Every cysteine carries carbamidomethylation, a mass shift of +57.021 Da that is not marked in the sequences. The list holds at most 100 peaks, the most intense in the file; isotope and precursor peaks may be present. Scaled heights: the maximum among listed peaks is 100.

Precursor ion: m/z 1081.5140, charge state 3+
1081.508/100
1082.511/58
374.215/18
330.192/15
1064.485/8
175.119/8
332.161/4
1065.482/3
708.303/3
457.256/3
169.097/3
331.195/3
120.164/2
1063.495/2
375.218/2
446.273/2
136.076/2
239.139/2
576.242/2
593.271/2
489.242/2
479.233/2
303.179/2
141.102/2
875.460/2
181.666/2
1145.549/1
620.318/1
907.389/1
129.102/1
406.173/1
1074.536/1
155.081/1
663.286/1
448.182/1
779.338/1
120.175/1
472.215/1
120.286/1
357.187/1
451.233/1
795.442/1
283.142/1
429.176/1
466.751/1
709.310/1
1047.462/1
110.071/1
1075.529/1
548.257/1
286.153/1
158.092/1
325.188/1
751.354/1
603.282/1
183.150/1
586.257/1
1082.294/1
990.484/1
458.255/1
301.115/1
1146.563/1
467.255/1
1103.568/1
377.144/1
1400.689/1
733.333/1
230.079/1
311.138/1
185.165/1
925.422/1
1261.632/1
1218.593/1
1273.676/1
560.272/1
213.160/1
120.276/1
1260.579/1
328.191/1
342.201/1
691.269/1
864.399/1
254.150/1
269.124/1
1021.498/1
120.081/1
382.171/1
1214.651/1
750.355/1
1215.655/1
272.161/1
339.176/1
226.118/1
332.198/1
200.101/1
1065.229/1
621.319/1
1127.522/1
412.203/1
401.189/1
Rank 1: NYQISQYDEPIAINGYLDAPLEDGTTWR
Confidence in the match: 90%
Modifications: none
Molecular formula: C145H212N36O49
Calculated mass: 3241.5204 Da
Precursor error: -0.1 ppm
Backbone bonds with an ion: 8 of 27
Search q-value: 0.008
Protein match: Aspartyl/glutamyl-tRNA(Asn/Gln) amidotransferase subunit B (gatB, P9WN61)
Protein's organism: Mycobacterium tuberculosis
Neutral mass: 3241.520 Da
Assignments:
175.12: y1
620.32: y5
864.40: y7
489.24: y8++
1074.54: y9
1145.55: y10
1260.58: y11
406.17: b3
158.09: y1-NH3
603.28: y5-NH3
136.08: Imm-Y
621.32: y5 isotope

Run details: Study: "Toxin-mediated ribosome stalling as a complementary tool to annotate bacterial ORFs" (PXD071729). Organism of origin: Mycobacterium tuberculosis H37Rv. For digestion, trypsin was used. Measurements were performed with Orbitrap Eclipse as the instrument.